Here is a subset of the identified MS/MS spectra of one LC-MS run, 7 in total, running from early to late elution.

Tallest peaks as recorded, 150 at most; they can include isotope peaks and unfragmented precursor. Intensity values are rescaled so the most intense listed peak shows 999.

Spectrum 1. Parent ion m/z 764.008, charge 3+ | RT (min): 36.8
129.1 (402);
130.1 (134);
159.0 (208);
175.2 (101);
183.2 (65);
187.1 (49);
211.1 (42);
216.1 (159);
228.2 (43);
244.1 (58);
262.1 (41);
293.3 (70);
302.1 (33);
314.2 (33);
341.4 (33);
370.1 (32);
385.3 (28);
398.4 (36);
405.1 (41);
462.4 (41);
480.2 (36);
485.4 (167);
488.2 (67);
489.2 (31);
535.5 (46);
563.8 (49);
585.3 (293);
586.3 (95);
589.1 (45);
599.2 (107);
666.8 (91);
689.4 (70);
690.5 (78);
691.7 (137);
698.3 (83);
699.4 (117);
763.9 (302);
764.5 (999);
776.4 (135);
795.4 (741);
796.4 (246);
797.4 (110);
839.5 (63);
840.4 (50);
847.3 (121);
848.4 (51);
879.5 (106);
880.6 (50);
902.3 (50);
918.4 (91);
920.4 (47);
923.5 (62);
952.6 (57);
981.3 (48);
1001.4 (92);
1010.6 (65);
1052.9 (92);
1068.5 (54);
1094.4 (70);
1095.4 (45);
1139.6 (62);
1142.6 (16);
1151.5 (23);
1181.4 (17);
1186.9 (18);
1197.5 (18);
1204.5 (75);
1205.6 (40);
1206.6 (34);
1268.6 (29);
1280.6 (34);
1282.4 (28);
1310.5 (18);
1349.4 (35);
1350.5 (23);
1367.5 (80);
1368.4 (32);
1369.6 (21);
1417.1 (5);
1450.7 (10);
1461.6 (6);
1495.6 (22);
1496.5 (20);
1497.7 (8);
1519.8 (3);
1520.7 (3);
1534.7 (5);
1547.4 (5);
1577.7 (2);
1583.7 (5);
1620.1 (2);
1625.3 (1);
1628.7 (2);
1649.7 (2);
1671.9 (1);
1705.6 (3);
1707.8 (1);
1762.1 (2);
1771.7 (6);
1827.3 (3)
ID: WCDKSDEDDWSKPLPPSER
ID confidence: very likely, 90%
Peaks accounted for: 795.4 y7; 585.3 y5; 796.4 y7 13C; 159.0 imm(W); 847.3 b7-NH3; 599.2 y10++; 879.5 y15++; 175.2 y1; 586.3 y5 13C; 1052.9 y18++; 1001.4 y17++; 698.3 y6; 1367.5 b11; 1094.4 b9; 293.3 y5++; 488.2 y4; 1010.6 y9; 923.5 y8; 848.4 b7-NH3 13C; 1095.4 b9 13C; 262.1 a2; 462.4 y8++; 405.1 b3; 398.4 y7++; 1349.4 b11-H2O; 1368.4 b11 13C; 1495.6 b12; 1496.5 b12 13C; 1705.6 b14

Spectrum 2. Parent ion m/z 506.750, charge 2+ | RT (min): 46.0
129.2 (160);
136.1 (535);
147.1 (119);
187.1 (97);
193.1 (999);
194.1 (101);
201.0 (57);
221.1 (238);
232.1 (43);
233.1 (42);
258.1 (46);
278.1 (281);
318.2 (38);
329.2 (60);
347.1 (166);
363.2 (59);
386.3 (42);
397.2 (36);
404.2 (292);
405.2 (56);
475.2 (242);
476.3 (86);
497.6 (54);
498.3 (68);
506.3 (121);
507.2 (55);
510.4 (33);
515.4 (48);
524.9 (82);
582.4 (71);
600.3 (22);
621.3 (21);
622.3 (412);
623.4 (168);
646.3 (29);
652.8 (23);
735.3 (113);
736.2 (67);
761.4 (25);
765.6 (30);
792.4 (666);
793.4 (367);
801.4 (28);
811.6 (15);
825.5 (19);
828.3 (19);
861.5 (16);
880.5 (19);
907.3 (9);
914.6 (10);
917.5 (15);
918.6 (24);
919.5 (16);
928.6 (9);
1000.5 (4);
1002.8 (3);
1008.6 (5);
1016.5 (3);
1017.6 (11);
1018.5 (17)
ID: GYGLFAGPCK
ID confidence: very likely, 90%
Peaks accounted for: 193.1 a2; 792.4 y8; 136.1 imm(Y); 622.3 y6; 793.4 y8 13C; 404.2 y4; 278.1 b3; 475.2 y5; 221.1 b2; 623.4 y6 13C; 347.1 y3; 129.2 y1-H2O; 147.1 y1; 735.3 y7; 476.3 y5 13C; 736.2 y7 13C; 329.2 y3-H2O; 363.2 a4; 405.2 y4 13C; 232.1 y2-H2O; 386.3 y4-H2O

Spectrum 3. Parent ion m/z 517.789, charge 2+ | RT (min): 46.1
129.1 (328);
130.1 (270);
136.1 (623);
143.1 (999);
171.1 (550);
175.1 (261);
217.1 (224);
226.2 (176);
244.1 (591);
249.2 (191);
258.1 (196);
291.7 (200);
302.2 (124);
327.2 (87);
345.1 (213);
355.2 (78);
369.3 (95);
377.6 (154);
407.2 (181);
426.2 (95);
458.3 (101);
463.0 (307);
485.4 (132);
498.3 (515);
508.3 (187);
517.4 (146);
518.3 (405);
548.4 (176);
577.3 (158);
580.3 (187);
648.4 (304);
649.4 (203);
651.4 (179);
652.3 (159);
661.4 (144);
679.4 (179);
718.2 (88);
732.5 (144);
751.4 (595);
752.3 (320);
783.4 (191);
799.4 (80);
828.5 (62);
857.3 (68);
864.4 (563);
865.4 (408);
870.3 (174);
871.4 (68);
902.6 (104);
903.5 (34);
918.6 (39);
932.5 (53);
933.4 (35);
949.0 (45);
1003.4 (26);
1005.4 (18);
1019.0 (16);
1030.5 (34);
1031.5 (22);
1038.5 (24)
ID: AVICAGLYPK
ID confidence: very likely, 90%
Peaks accounted for: 143.1 a2; 136.1 imm(Y); 751.4 y7; 244.1 y2; 864.4 y8; 171.1 b2; 129.1 y1-H2O; 752.3 y7 13C; 648.4 y6; 407.2 y3; 870.3 b9-H2O; 577.3 y5; 458.3 b5; 369.3 b4-H2O; 871.4 b9-H2O 13C

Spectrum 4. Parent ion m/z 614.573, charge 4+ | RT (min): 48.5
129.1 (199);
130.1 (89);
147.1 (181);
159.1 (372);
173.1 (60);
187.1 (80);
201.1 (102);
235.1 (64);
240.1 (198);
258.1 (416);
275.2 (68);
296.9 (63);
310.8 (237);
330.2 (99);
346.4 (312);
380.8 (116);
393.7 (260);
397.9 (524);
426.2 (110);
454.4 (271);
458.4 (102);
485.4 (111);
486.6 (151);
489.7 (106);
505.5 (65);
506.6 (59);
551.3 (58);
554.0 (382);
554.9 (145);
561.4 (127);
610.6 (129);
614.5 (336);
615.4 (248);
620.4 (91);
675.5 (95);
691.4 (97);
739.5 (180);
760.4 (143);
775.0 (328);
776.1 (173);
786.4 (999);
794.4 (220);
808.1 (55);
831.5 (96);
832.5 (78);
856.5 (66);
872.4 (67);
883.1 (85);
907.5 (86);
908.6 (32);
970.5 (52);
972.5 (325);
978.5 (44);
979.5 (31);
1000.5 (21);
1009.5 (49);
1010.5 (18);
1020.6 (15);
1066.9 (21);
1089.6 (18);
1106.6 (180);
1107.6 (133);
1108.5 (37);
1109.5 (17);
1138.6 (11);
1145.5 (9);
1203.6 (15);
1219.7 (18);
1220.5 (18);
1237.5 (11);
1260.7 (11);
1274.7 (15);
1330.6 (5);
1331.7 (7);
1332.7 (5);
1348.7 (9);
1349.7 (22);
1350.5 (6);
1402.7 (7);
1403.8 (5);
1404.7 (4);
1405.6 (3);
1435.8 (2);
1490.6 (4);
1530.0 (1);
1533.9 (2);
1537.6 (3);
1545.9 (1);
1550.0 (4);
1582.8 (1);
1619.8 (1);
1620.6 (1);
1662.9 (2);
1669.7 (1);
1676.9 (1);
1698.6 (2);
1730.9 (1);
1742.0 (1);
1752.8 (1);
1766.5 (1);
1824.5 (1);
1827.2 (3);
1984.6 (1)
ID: HRLVNACLAEELPHIHAFEQK
ID confidence: very likely, 90%
Peaks accounted for: 397.9 b7++; 258.1 y2-NH3; 554.0 y9++ or b10++; 775.0 y13++; 346.4 b6++; 454.4 b8++; 310.8 b5++; 794.4 b7; 129.1 y1-H2O; 147.1 y1; 1106.6 y9; 739.5 y12++; 489.7 b9++; 691.4 b6; 831.5 y14++; 620.4 b5; 907.5 b8; 883.1 y15++; 275.2 y2; 872.4 y7; 505.5 y8++; 551.3 y4; 1009.5 y8; 978.5 b9; 979.5 b9 13C; 1349.7 b12; 1010.5 y8 13C; 1348.7 y11; 1350.5 b12 13C

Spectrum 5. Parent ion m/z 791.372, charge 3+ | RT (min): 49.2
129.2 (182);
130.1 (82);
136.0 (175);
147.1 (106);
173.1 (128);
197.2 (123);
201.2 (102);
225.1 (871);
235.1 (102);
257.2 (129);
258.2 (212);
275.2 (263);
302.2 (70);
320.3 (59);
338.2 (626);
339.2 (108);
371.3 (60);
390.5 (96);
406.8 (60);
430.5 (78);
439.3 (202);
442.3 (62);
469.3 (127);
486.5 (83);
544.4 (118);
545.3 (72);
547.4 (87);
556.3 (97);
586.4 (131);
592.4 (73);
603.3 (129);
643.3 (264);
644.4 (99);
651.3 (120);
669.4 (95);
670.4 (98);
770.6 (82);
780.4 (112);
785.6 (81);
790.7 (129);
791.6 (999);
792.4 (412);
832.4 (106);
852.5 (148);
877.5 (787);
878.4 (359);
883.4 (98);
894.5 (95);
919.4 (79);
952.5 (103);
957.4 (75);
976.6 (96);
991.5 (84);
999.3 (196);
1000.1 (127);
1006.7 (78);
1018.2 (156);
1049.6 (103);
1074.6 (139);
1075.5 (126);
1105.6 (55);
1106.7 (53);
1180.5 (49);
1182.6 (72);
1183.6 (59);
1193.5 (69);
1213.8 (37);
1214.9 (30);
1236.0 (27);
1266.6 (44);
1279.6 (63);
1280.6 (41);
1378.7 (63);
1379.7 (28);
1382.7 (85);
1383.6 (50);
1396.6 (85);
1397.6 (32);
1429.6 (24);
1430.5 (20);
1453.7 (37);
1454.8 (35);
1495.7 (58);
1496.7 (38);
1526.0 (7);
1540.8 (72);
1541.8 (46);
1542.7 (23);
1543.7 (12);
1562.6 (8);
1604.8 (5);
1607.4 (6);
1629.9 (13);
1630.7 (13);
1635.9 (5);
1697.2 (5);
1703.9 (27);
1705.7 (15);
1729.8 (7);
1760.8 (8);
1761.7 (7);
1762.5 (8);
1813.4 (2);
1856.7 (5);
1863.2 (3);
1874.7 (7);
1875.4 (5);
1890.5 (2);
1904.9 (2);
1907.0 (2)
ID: SHLMSLYSACSSEVPHGPVDQK
ID confidence: very likely, 90%
Peaks accounted for: 225.1 b2; 877.5 y8; 338.2 b3; 878.4 y8 13C; 643.3 y6; 275.2 y2; 258.2 y2-NH3; 439.3 y8++; 129.2 y1-H2O; 136.0 imm(Y); 1018.2 y19++; 852.5 y16++; 1074.6 y20++; 586.4 y5; 257.2 y2-H2O; 469.3 b4; 197.2 a2; 651.3 b6-H2O; 780.4 y7; 147.1 y1; 832.4 b7; 952.5 y18++; 1049.6 b20++; 235.1 b4++; 644.4 y6 13C; 556.3 b5; 976.6 y9; 669.4 b6; 547.4 b10++; 1396.6 b13; 1382.7 y13; 785.6 precursor-H2O+++; 919.4 b8; 1540.8 y15; 1279.6 y12; 1378.7 b13-H2O; 320.3 b3-H2O; 1495.7 b14; 1105.6 y10; 1383.6 y13 13C; 1180.5 b11; 1541.8 y15 13C; 1280.6 y12 13C; 1496.7 b14 13C; 1453.7 y14; 1454.8 y14 13C; 1397.6 b13 13C; 1379.7 b13-H2O 13C; 1703.9 y16; 1729.8 b16

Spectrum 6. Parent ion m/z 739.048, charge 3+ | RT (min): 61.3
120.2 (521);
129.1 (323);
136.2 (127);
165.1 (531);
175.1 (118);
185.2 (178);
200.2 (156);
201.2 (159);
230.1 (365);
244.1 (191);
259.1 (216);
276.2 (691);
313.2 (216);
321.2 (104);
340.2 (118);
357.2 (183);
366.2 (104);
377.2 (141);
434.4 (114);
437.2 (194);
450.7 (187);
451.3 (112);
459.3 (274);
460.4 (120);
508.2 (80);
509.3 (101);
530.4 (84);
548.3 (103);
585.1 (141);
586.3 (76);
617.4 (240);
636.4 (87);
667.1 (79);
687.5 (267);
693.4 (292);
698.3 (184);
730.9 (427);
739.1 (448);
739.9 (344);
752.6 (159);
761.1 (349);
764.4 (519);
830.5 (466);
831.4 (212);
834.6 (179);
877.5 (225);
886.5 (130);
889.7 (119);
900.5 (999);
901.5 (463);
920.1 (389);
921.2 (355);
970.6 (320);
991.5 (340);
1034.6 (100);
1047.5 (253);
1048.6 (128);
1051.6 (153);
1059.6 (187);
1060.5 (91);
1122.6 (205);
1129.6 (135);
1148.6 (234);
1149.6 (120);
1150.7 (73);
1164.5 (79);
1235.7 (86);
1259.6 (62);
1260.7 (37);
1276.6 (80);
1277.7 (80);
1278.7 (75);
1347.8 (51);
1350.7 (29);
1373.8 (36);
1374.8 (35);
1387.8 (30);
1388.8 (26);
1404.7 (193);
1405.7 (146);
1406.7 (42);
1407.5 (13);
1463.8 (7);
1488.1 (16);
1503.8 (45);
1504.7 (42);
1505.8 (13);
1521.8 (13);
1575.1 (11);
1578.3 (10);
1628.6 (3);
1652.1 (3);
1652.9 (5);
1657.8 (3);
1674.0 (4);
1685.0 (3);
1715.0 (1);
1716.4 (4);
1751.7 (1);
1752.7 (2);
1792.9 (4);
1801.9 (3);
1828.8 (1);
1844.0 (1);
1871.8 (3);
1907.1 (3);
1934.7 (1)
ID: FQYCVAVGAQTFPSVSAPSKK
ID confidence: very likely, 90%
Peaks accounted for: 900.5 y9; 276.2 b2; 120.2 imm(F); 901.5 y9 13C; 230.1 y4++; 129.1 y1-H2O; 970.6 y19++; 459.3 y4; 1047.5 y10; 617.4 y6; 1148.6 y11; 259.1 b2-NH3; 1404.7 y14; 450.7 y9++; 834.6 b16-H2O++; 752.6 y15++; 1405.7 y14 13C; 585.1 b11++; 1048.6 y10 13C; 136.2 imm(Y); 1149.6 y11 13C; 321.2 b5++; 1034.6 y20++; 530.4 y5; 1277.7 y12 13C; 1276.6 y12; 1259.6 y12-NH3; 1347.8 y13; 1503.8 y15; 1504.7 y15 13C; 1260.7 y12-NH3 13C; 1387.8 y14-NH3; 1388.8 y14-NH3 13C; 1674.0 y17

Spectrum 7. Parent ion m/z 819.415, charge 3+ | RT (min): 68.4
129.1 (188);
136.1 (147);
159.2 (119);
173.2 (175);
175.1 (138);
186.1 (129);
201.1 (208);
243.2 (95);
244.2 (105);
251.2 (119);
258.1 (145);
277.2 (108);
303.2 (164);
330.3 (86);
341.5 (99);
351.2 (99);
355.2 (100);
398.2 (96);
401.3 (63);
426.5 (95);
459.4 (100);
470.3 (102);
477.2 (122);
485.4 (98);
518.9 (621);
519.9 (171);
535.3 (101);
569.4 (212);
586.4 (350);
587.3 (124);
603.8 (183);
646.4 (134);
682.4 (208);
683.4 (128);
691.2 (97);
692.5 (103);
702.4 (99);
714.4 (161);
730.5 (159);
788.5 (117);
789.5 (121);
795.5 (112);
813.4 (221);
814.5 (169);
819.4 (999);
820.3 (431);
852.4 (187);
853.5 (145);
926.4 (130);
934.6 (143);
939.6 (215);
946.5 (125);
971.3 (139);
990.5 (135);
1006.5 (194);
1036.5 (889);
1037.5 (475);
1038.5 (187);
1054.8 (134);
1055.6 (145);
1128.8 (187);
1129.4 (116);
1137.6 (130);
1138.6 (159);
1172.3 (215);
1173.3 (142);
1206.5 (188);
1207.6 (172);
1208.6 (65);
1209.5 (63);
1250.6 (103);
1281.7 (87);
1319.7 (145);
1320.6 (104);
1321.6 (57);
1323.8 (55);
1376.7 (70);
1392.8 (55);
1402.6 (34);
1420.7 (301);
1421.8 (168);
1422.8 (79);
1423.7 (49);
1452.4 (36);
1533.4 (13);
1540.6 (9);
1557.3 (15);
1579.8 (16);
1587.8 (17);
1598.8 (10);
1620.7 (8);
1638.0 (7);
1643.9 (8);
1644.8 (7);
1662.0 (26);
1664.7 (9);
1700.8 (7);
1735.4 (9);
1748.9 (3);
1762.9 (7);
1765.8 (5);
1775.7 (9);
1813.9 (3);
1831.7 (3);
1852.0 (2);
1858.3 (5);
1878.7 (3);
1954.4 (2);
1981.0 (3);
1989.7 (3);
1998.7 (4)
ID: ISFELMREPCITPSGITYDRK
ID confidence: very likely, 90%
Peaks accounted for: 1036.5 y9; 518.9 y9++; 1037.5 y9 13C; 1420.7 b12; 813.4 precursor-H2O+++; 1172.3 y20++; 939.6 y8; 569.4 y10++; 682.4 y5; 201.1 b2; 1006.5 b8; 1206.5 b10; 129.1 y1-H2O; 852.4 y7; 1128.8 y19++; 603.8 b10++; 173.2 a2; 1207.6 b10 13C; 1421.8 b12 13C; 303.2 y2; 136.1 imm(Y); 1319.7 b11; 990.5 y17++; 1137.6 y10; 477.2 b4; 795.5 y6; 1320.6 b11 13C; 1250.6 y11; 470.3 y8++; 398.2 y6++; 330.3 b3-H2O; 401.3 y3-NH3; 1392.8 a12; 1402.6 b12-H2O; 1579.8 y14

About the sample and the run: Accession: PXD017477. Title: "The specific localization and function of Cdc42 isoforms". The origin of the sample is Homo sapiens. The study asks whether the two splice isoforms of CDC42, the ubiquitous (CDC42u) and the brain isoform (CDC42b), bind different partners. GFP-tagged constitutively active forms of each isoform, and a GFP-only control, were expressed in HEK cells and pulled down with GFP-Trap beads. Co-precipitated proteins were identified by LC-MS/MS with 4 replicates per condition. GFP-Trap pull-down from transfected HEK cell lysates, on-bead trypsin/LysC digestion, C18 StageTip desalting; nanoLC C18 50 cm, 100 min gradient, Orbitrap Fusion with HCD and ion-trap MS/MS; Sequest HT/Proteome Discoverer search results (.msf). Sample details: strain: HEK; material: cell lysate; extract: GFP-Trap immunoprecipitation, on-bead trypsin/LysC digest; time: 2 days after transfection. Proteolysis: trypsin. The instrument in this experiment was Orbitrap Fusion; ions were fragmented by HCD. Fragments were measured at unit resolution, so match them within 0.5 m/z.